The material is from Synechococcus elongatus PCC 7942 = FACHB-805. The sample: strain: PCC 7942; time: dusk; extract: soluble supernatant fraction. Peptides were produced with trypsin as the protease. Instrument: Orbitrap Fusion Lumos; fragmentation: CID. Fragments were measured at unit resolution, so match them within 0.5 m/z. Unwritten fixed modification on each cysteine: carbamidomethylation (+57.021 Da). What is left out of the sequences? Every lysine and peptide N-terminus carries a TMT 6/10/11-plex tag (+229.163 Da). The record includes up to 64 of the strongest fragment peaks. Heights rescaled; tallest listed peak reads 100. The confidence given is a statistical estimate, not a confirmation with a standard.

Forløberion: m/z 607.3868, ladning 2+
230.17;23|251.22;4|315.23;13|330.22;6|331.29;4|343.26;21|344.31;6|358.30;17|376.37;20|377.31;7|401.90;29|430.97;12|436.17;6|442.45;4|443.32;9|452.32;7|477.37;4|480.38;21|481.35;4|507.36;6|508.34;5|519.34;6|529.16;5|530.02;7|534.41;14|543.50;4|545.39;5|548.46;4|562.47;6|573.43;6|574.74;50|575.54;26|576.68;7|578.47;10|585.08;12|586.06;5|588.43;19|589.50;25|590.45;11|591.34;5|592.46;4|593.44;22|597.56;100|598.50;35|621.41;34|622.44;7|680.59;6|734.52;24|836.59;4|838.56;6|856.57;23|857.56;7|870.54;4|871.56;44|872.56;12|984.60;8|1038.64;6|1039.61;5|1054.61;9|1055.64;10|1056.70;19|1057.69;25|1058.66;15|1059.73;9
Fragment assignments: 871.56 y6, 621.41 y4, 734.52 y5, 593.44 b3, 343.26 b1, 480.38 b2, 376.37 y1, 358.30 y1-H2O, 534.41 y3, 315.23 a1, 872.56 y6 isotope, 452.32 a2, 622.44 y4 isotope, 377.31 y1 isotope, 680.59 b4, 838.56 b6, 477.37 y2, 481.35 b2 isotope
Peptide: IHLSGTK (0.99)
Modified residues: only the fixed ones
Formula: C49[13C]8H98N12[15N]2O14
Share of listed intensity explained: 32%
Bond coverage: 6 of 6
Source protein: Sulfate adenylyltransferase (sat, Q31RJ2)
Residues: 352-358
Taxon: Synechococcus elongatus
Stretches of unproven order: none